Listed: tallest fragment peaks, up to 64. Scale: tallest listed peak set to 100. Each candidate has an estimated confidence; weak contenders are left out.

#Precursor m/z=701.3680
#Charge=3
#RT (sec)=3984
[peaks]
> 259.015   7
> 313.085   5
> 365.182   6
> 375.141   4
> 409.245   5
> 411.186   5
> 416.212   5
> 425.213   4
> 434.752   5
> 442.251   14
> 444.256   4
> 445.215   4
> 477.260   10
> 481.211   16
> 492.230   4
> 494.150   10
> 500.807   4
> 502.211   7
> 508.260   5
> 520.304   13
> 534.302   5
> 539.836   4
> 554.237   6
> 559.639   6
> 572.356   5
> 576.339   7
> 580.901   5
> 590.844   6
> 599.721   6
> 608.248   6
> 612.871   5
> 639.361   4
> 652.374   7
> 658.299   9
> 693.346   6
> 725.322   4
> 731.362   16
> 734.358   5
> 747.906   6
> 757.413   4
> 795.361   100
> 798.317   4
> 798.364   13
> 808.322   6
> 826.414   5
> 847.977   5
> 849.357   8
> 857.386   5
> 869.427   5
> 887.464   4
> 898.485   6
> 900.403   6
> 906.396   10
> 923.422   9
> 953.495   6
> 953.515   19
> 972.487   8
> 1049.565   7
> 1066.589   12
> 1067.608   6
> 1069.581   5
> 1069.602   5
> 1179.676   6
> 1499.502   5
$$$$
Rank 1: KGPNVVGPFGLLQPFADAM[Oxidation]K
Certainty: 90%
Other contenders: none in contention
Matched intensity: 39%; Backbone bonds with an ion: 6 of 19
Annotation:
* 365.182 = y3
* 416.212 = y4-CH4SO
* 477.260 = b10^2
* 652.374 = b7
* 731.362 = y7-CH4SO
* 795.361 = y7
* 906.396 = y8-NH3
* 923.422 = y8
* 953.515 = b10
* 1049.565 = b11-NH3
* 1066.589 = b11
* 1179.676 = b12

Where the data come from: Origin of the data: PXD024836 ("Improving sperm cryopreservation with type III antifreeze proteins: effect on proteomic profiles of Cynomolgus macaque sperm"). Sample conditions: organism: Macaca fascicularis; material: sperm. Proteolysis was carried out with trypsin. Instrument: timsTOF Pro.